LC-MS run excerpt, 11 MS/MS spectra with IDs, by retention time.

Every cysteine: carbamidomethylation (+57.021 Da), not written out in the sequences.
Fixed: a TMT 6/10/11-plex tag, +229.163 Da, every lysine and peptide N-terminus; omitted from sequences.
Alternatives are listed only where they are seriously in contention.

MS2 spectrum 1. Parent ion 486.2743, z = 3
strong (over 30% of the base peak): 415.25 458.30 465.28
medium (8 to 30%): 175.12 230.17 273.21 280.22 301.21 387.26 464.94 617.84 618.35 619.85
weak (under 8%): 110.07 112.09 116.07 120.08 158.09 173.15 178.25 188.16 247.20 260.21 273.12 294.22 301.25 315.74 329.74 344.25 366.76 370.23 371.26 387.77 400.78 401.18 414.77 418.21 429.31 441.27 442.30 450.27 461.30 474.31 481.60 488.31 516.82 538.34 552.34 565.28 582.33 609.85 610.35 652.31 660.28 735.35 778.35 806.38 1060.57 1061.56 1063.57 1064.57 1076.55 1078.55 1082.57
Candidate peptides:
1) KAM[Oxidation]SFGADR | highly likely, 90%
Fragment ions:
mz,ion
175.12,y_1
418.21,y_4
565.28,y_5
652.31,y_6
294.22,b_1²⁺
329.74,b_2²⁺
158.09,y_1-NH3
273.12,y_2-NH3
401.18,y_4-NH3
735.35,y_7-CH4SO
806.38,y_8-CH4SO
464.94,p-CH4SO³⁺
112.09,imm(R-NH3)
120.08,imm(F)
230.17,tag ion
465.28,p-CH4SO³⁺ isotope

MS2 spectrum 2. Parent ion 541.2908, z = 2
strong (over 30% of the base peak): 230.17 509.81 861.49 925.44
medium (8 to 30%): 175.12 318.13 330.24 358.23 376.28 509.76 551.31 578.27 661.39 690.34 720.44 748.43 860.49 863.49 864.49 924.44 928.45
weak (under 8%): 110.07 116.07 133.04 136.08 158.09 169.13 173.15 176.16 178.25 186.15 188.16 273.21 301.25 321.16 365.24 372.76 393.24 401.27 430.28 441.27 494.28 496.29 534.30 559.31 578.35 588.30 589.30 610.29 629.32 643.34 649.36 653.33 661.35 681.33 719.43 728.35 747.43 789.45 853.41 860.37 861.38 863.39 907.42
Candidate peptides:
1) YTGPVCR | highly likely, 90%
Fragment ions:
mz,ion
175.12,y_1
588.30,y_5
393.24,b_1
494.28,b_2
551.31,b_3
747.43,b_5
158.09,y_1-NH3
318.13,y_2-NH3
365.24,a_1
719.43,a_5
133.04,imm(C(cam))
136.08,imm(Y)
230.17,tag ion

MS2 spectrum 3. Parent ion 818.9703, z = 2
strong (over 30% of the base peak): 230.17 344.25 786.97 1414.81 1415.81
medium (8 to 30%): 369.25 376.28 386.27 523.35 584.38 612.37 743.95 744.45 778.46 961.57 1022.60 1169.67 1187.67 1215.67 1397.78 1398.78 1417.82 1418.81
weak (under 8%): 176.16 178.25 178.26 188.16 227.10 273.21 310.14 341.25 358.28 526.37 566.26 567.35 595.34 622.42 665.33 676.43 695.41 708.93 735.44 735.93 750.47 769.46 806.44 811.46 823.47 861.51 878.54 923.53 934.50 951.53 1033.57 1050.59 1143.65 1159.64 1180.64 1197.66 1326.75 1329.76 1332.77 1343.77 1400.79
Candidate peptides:
1) RPEM[Oxidation]QQVFK | almost certain, 99%
Fragment ions:
mz,ion
376.28,y_1
523.35,y_2
622.42,y_3
750.47,y_4
878.54,y_5
386.27,b_1
612.37,b_3
861.51,y_5-NH3
961.57,y_6-CH4SO
1187.67,y_8-CH4SO
595.34,b_3-NH3
695.41,b_4-CH4SO
823.47,b_5-CH4SO
951.53,b_6-CH4SO
1050.59,b_7-CH4SO
1197.66,b_8-CH4SO
358.28,a_1
584.38,a_3
786.97,p-CH4SO²⁺
230.17,tag ion

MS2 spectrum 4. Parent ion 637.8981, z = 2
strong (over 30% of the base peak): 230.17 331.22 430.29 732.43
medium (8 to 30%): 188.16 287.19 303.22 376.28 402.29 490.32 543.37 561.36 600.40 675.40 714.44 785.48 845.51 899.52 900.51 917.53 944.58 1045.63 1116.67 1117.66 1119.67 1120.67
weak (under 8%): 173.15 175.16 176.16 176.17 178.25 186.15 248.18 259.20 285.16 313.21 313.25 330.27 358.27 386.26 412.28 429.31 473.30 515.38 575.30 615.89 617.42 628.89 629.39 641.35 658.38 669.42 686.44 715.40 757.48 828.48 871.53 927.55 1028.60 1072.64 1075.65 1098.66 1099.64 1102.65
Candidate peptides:
1) TVLGNANK | almost certain, 99%
Fragment ions:
mz,ion
376.28,y_1
490.32,y_2
561.36,y_3
675.40,y_4
732.43,y_5
845.51,y_6
944.58,y_7
331.22,b_1
430.29,b_2
543.37,b_3
600.40,b_4
714.44,b_5
785.48,b_6
899.52,b_7
358.27,y_1-H2O
473.30,y_2-NH3
658.38,y_4-NH3
715.40,y_5-NH3
828.48,y_6-NH3
927.55,y_7-NH3
412.28,b_2-H2O
303.22,a_1
402.29,a_2
515.38,a_3
686.44,a_5
757.48,a_6
871.53,a_7
628.89,p-H2O²⁺
629.39,p-NH3²⁺
285.16,internal LGN
230.17,tag ion

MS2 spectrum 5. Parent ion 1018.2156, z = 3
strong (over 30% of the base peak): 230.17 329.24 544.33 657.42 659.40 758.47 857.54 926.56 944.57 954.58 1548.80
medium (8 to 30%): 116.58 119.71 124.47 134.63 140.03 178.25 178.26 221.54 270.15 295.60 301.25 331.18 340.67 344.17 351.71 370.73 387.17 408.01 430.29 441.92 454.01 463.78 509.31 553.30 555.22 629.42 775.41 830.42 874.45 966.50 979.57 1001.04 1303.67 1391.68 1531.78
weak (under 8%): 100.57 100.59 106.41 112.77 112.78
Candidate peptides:
1) VTNLTVSIM[Oxidation]TAQPNGSTYNRPGEK | highly likely, 90%
Fragment ions:
mz,ion
659.40,y_4
1548.80,y_12
874.45,y_14²⁺
329.24,b_1
430.29,b_2
544.33,b_3
657.42,b_4
758.47,b_5
857.54,b_6
944.57,b_7
1531.78,y_12-NH3
830.42,y_13-NH3²⁺
1303.67,y_22-NH3²⁺
926.56,b_7-H2O
301.25,a_1
629.42,a_4
230.17,tag ion

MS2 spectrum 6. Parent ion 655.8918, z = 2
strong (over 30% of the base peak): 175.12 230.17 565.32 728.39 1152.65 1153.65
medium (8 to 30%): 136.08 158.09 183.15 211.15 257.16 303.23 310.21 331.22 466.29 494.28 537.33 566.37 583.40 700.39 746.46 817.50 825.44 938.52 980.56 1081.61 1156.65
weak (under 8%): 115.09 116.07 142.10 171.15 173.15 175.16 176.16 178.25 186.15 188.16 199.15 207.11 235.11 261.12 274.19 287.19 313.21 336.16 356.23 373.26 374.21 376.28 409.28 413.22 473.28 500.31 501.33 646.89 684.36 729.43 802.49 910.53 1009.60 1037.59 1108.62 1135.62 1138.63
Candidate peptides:
1) TYAYPIVVR | almost certain, 99%
Fragment ions:
mz,ion
175.12,y_1
274.19,y_2
373.26,y_3
583.40,y_5
746.46,y_6
817.50,y_7
980.56,y_8
331.22,b_1
494.28,b_2
565.32,b_3
728.39,b_4
825.44,b_5
938.52,b_6
1037.59,b_7
158.09,y_1-NH3
257.16,y_2-NH3
356.23,y_3-NH3
566.37,y_5-NH3
729.43,y_6-NH3
303.23,a_1
466.29,a_2
537.33,a_3
700.39,a_4
910.53,a_6
1009.60,a_7
646.89,p-H2O²⁺
171.15,internal VV-CO
183.15,internal PI-CO
199.15,internal VV
207.11,internal YA-CO
211.15,internal PI
235.11,internal YA
261.12,internal YP
310.21,internal PIV
374.21,internal YPI
409.28,internal PIVV
473.28,internal YPIV
136.08,imm(Y)
230.17,tag ion

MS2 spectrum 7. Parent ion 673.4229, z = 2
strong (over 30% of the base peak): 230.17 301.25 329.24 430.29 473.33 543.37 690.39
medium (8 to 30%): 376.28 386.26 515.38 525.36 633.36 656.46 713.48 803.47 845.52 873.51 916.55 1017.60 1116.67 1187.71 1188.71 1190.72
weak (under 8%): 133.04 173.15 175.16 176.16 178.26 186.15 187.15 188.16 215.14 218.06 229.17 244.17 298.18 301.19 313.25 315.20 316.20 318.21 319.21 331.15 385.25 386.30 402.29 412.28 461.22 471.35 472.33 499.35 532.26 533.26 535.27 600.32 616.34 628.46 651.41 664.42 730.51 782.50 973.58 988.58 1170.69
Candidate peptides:
1) VTLIGCPK | almost certain, 99%
Fragment ions:
mz,ion
376.28,y_1
473.33,y_2
633.36,y_3
690.39,y_4
803.47,y_5
916.55,y_6
1017.60,y_7
329.24,b_1
430.29,b_2
543.37,b_3
656.46,b_4
713.48,b_5
873.51,b_6
616.34,y_3-NH3
412.28,b_2-H2O
525.36,b_3-H2O
301.25,a_1
402.29,a_2
515.38,a_3
628.46,a_4
845.52,a_6
664.42,p-H2O²⁺
187.15,internal TL-CO
215.14,internal TL
218.06,internal GC
331.15,internal IGC
385.25,internal TLIG
133.04,imm(C(cam))
230.17,tag ion

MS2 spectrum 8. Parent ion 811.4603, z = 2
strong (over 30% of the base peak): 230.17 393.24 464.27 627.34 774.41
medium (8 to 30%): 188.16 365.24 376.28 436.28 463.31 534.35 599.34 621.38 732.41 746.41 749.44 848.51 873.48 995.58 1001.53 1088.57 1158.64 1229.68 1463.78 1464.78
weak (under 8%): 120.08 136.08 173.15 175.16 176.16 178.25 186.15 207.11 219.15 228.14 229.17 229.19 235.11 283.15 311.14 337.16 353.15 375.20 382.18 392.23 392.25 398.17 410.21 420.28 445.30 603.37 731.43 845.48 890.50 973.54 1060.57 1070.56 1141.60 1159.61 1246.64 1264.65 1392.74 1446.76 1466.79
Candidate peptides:
1) YAYFVQSASK | almost certain, 99%
Fragment ions:
mz,ion
376.28,y_1
463.31,y_2
534.35,y_3
621.38,y_4
749.44,y_5
848.51,y_6
995.58,y_7
1158.64,y_8
1229.68,y_9
393.24,b_1
464.27,b_2
627.34,b_3
774.41,b_4
873.48,b_5
1001.53,b_6
1088.57,b_7
1159.61,b_8
1246.64,b_9
445.30,y_2-H2O
603.37,y_4-H2O
731.43,y_5-H2O
732.41,y_5-NH3
1070.56,b_7-H2O
1141.60,b_8-H2O
365.24,a_1
436.28,a_2
599.34,a_3
746.41,a_4
845.48,a_5
973.54,a_6
1060.57,a_7
207.11,internal AY-CO
228.14,internal VQ
235.11,internal AY
283.15,internal YF-CO
311.14,internal YF
375.20,internal FVQ
382.18,internal AYF
410.21,internal YFV
120.08,imm(F)
136.08,imm(Y)
230.17,tag ion

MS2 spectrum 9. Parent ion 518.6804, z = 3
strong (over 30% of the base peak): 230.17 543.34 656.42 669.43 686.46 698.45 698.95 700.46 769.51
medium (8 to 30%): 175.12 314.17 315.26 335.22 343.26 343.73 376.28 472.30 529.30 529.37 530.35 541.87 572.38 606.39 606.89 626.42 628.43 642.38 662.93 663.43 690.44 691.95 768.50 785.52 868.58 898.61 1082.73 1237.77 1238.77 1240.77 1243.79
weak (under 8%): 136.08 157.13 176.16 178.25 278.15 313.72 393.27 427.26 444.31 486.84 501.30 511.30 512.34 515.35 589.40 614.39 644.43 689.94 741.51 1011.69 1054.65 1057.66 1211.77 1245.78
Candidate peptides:
1) LEALLVPGKR | almost certain, 99%
Fragment ions:
mz,ion
175.12,y_1
589.40,y_3
686.46,y_4
343.73,y_4²⁺
785.52,y_5
393.27,y_5²⁺
898.61,y_6
1011.69,y_7
1082.73,y_8
541.87,y_8²⁺
1211.77,y_9
606.39,y_9²⁺
343.26,b_1
472.30,b_2
543.34,b_3
656.42,b_4
769.51,b_5
868.58,b_6
572.38,y_3-NH3
669.43,y_4-NH3
335.22,y_4-NH3²⁺
768.50,y_5-NH3
315.26,a_1
444.31,a_2
515.35,a_3
628.43,a_4
741.51,a_5
314.17,internal EAL
427.26,internal EALL
512.34,internal PGK
230.17,tag ion
606.89,y_9²⁺ isotope

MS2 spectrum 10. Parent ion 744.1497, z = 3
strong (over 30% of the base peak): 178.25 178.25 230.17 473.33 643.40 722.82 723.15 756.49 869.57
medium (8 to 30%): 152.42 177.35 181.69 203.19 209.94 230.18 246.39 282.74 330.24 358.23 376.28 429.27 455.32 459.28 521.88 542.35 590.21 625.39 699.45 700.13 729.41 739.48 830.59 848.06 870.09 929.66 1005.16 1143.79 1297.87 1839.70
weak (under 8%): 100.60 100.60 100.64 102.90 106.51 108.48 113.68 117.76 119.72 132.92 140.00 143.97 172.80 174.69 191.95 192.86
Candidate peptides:
1) QALTLLM[Oxidation]ATLVKPK | almost certain, 99%
Fragment ions:
mz,ion
376.28,y_1
473.33,y_2
830.59,y_3
929.66,y_4
521.88,y_5²⁺
1143.79,y_6
358.23,b_1
429.27,b_2
542.35,b_3
643.40,b_4
756.49,b_5
869.57,b_6
455.32,y_2-H2O
1297.87,y_8-CH4SO
625.39,b_4-H2O
330.24,a_1
722.82,p-CH4SO³⁺
230.17,tag ion
723.15,p-CH4SO³⁺ isotope

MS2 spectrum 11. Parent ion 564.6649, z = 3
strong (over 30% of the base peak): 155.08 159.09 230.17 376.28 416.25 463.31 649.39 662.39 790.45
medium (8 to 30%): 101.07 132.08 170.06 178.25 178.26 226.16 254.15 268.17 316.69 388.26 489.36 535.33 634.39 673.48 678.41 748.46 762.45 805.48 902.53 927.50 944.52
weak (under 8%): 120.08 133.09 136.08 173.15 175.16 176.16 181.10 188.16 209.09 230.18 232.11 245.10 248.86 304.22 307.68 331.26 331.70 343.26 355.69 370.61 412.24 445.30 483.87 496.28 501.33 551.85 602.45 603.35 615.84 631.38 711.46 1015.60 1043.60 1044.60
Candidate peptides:
1) WFVQPGVWSK | almost certain, 99%
Fragment ions:
mz,ion
376.28,y_1
463.31,y_2
649.39,y_3
748.46,y_4
805.48,y_5
902.53,y_6
416.25,b_1
662.39,b_3
790.45,b_4
944.52,b_6
1043.60,b_7
445.30,y_2-H2O
631.38,y_3-H2O
316.69,y_3-NH3²⁺
927.50,b_6-NH3
388.26,a_1
535.33,a_2
634.39,a_3
762.45,a_4
1015.60,a_7
155.08,internal PG
254.15,internal PGV
101.07,imm(Q)
120.08,imm(F)
159.09,imm(W)
230.17,tag ion

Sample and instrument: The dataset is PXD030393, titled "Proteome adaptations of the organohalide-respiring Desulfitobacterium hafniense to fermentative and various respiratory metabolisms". Taxonomy: Desulfitobacterium hafniense DCB-2. Experimental condition: strain: DCB-2; material: cells; extract: OFF-Gel peptide fraction; fraction: 12. The protease here was trypsin. Fragmentation was carried out by HCD, with Orbitrap Fusion Lumos as the instrument.